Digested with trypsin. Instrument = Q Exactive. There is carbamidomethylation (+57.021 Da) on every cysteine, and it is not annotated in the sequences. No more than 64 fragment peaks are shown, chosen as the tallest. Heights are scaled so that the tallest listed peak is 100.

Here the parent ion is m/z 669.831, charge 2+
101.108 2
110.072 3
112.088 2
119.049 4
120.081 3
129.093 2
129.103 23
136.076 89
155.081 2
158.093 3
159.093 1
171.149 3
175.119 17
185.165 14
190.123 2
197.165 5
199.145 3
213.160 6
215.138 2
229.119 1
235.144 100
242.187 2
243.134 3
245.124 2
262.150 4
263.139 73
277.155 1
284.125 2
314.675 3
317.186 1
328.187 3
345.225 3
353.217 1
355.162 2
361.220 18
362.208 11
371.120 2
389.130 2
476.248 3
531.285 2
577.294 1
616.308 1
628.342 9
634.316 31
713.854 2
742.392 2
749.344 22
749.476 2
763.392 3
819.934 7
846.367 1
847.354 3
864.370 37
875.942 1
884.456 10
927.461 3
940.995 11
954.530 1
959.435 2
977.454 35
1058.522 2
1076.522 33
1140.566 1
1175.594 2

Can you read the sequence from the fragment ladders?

The precursor appears at m/z 669.831 with charge 2+; its neutral mass is 1337.647 Da.

y ladder, starting at 19.018 for water plus a proton, read from the C-terminus:
y1 175.119: +156.101 = R
y2 262.150: +87.031 = S
y3 361.220: +99.070 = V
y4 476.248: +115.028 = D
y5 577.294: +101.046 = T
y6 634.316: +57.022 = G
y7 749.344: +115.028 = D
y8 864.370: +115.026 = D
y9 977.454: +113.084 = L/I
y10 1076.522: +99.068 = V
y11 1175.594: +99.072 = V
Step from the final y ion to the whole peptide (MH+): 163.06 = Y

The b ions, taken from the N-terminus, build up from a proton (1.007):
b2 263.139: +262.132 = a gap, perhaps V + Y
b3 362.208: +99.069 = V

Matched peptide: YVVLDDGTDVSR. Calculated mass: 1337.646 Da. Note that the steps do not separate L from I.

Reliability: near certain
Ion assignments: [(112.088, "imm(R-NH3)"), (136.076, "imm(Y)"), (158.093, "y1-NH3"), (171.149, "int. VV-CO"), (175.119, "y1"), (185.165, "int. VL-CO"), (199.145, "int. VV"), (213.160, "int. VL"), (229.119, "int. LD"), (235.144, "a2"), (262.150, "y2"), (263.139, "b2"), (328.187, "int. VLD"), (361.220, "y3"), (362.208, "b3"), (389.130, "int. DDGT"), (476.248, "y4"), (577.294, "y5"), (616.308, "y6-H2O"), (634.316, "y6"), (749.344, "y7"), (846.367, "y8-H2O"), (864.370, "y8"), (959.435, "y9-H2O"), (977.454, "y9"), (1058.522, "y10-H2O"), (1076.522, "y10"), (1175.594, "y11")]
Another precursor seems to contribute: KLELVIRDDNANPGEAVR [z=3] - b2 242.187, y3 345.225, y5 531.285, y6 628.342, y9 927.461